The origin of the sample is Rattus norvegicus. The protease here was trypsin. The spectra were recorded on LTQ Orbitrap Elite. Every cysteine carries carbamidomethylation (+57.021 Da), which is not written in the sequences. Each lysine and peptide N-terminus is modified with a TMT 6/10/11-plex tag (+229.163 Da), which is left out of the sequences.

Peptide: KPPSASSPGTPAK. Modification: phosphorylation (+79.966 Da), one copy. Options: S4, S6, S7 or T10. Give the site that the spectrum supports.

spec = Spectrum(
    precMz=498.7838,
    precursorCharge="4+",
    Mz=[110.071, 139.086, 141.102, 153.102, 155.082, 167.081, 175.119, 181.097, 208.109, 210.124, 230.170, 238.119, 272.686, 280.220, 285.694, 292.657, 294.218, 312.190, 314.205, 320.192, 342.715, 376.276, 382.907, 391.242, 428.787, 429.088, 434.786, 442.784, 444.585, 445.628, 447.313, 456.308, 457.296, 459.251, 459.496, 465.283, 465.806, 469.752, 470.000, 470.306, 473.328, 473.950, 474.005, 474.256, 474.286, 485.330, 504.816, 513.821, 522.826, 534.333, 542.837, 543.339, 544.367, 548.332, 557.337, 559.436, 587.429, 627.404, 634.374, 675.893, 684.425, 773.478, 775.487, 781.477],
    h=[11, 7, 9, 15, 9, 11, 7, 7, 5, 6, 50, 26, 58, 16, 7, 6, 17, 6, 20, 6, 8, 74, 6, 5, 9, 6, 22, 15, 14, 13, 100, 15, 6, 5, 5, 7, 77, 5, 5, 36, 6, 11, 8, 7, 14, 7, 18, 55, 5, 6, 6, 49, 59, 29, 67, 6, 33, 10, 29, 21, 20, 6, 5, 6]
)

b7 2+ at 557.337 and b9 2+ at 634.374 will fit T10 but will not fit S7. The assignment to T10 agrees with b6 2+ at 513.821, b7 2+ at 557.337 and b9 2+ at 634.374, while the assignment to S6 does not. b5 2+ at 470.306, b6 2+ at 513.821 and b7 2+ at 557.337: consistent with T10, not with S4. The location is T10: KPPSASSPGT(+79.97)PAK.

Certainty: secure, 99%
What each peak is:
internal PG 155.082
intact tag 230.170
y3 2+ 272.686
b1 2+ 294.218
y4-H3PO4 2+ 314.205
y5-H3PO4 2+ 342.715
y1 376.276
y6-H3PO4 2+ 391.242
b4 2+ 434.786
y2 447.313
b5 2+ 470.306
prec-H3PO4 4+ 474.286
b6-H2O 2+ 504.816
b6 2+ 513.821
y3 544.367
b7-H2O 2+ 548.332
b7 2+ 557.337
a1 559.436
b1 587.429
y4-H3PO4 627.404
b9 2+ 634.374
b10-H3PO4 2+ 675.893
y5-H3PO4 684.425
y6-H3PO4 781.477